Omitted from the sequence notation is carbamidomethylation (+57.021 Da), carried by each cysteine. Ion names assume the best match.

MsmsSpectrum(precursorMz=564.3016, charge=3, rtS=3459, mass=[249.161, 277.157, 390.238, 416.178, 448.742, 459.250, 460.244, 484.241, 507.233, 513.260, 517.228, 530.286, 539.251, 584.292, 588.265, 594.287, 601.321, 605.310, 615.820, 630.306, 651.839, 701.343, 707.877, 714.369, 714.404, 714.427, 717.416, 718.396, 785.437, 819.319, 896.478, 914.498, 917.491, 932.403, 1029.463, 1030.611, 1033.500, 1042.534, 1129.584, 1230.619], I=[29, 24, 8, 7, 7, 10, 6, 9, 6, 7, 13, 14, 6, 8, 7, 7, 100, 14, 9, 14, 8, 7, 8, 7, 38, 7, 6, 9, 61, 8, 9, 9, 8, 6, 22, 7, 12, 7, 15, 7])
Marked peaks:
- a(2), 249.161
- b(2), 277.157
- b(3), 390.238
- SEQA internal, 416.178
- y(8)-NH3++, 448.742
- y(3), 459.250
- y(4)-NH3, 513.260
- y(4), 530.286
- y(5)-NH3, 584.292
- y(5), 601.321
- y(11)++, 615.820
- y(13)++, 707.877
- y(6), 714.404
- y(7), 785.437
- y(8)-NH3, 896.478
- y(9), 1042.534
- y(10), 1129.584
- y(11), 1230.619
Candidate: YLIATSEQAIAAFHR (secure)
Modified residues: none
Chemical formula: C77H119N21O22
Calculated monoisotopic mass: 1689.8839 Da
Precursor error: -0.5 ppm
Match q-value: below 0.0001
Measured neutral mass: 1689.883 Da
Order not shown by the fragments: Y1-L2, E7-Q8, F13-R15

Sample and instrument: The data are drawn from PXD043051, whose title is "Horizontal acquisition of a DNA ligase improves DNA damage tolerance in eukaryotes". The specimen is from Adineta vaga. The sample: material: whole animal soluble protein extract. The proteins underwent trypsin digestion. The peptides were measured on timsTOF Pro.